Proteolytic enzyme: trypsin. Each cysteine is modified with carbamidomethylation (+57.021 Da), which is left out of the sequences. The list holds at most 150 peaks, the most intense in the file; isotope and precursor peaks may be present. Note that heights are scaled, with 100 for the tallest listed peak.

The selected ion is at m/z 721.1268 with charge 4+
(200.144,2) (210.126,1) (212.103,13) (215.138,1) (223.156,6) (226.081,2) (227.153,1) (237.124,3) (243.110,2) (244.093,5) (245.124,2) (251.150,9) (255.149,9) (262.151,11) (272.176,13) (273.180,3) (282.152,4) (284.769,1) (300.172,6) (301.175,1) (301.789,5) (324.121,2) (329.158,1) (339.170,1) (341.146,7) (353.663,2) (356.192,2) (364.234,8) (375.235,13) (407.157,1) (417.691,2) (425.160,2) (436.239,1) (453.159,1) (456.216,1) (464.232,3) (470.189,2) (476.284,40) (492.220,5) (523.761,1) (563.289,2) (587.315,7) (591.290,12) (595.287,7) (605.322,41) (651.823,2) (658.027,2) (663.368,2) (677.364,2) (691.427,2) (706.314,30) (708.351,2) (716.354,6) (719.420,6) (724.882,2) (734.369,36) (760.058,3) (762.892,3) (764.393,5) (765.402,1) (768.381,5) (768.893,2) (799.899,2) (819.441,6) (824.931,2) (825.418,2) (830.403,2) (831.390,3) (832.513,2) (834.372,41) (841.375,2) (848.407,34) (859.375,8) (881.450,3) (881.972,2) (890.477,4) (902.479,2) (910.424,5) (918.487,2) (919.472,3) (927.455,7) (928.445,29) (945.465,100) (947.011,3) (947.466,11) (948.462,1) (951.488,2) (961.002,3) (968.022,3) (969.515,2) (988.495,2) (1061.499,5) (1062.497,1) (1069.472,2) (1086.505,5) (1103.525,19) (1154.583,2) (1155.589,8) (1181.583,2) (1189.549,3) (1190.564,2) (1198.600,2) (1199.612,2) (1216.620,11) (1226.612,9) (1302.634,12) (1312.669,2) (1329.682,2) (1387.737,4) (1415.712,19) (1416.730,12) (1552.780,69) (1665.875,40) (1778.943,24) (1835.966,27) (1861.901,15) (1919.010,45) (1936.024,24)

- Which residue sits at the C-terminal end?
  Arginine, i.e. R.

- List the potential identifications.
  GRDYVDQLNQILHILGTPNEETLSR 99%

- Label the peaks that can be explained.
  212.103 [internal PN] | 215.138 [internal TL] | 223.156 [internal LH-CO] | 243.110 [internal NQ] | 244.093 [internal DQ] | 245.124 [y2-NH3] | 251.150 [internal LH] | 262.151 [y2] | 329.158 [b3] | 341.146 [internal PNE] | 353.663 [b6^2] | 356.192 [internal QLN] | 364.234 [internal ILH] | 375.235 [y3] | 417.691 [b7^2] | 464.232 [y8-H2O^2] | 470.189 [internal PNEE] | 476.284 [y4] | 492.220 [b4] | 523.761 [y9^2] | 563.289 [a5] | 587.315 [y5-H2O] | 591.290 [b5] | 595.287 [b10^2] | 605.322 [y5] | 651.823 [b11^2] | 706.314 [b6] | 716.354 [y6-H2O] | 724.882 [y13-H2O^2] | 734.369 [y6] | 764.393 [y20^3] | 768.381 [b13-NH3^2] | 824.931 [b14-NH3^2] | 830.403 [y7-H2O] | 831.390 [y7-NH3] | 834.372 [b7] | 848.407 [y7] | 881.450 [b15-NH3^2] | 902.479 [y16-NH3^2] | 918.487 [b16^2] | 927.455 [y8-H2O] | 928.445 [y8-NH3] | 945.465 [y8] | 947.466 [b8] | 948.462 [b8 13C] | 968.022 [y17^2] | 1061.499 [b9] | 1062.497 [b9 13C] | 1086.505 [y10-NH3] | 1103.525 [y10] | 1189.549 [b10] | 1198.600 [y11-H2O] | 1199.612 [y11-NH3] | 1216.620 [y11] | 1302.634 [b11] | 1312.669 [y12-NH3] | 1329.682 [y12] | 1387.737 [a12] | 1415.712 [b12] | 1552.780 [b13] | 1665.875 [b14] | 1778.943 [b15] | 1835.966 [b16] | 1919.010 [b17-H2O]

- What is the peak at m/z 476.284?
  m/z 476.284 represents y4, namely the last 4 residues (TLSR), charge 1+.

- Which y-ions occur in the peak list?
  y2, y3, y4, y5, y6, y7, y8, y9, y10, y11, y12, y17 and y20.

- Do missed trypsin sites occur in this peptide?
  1, after R2.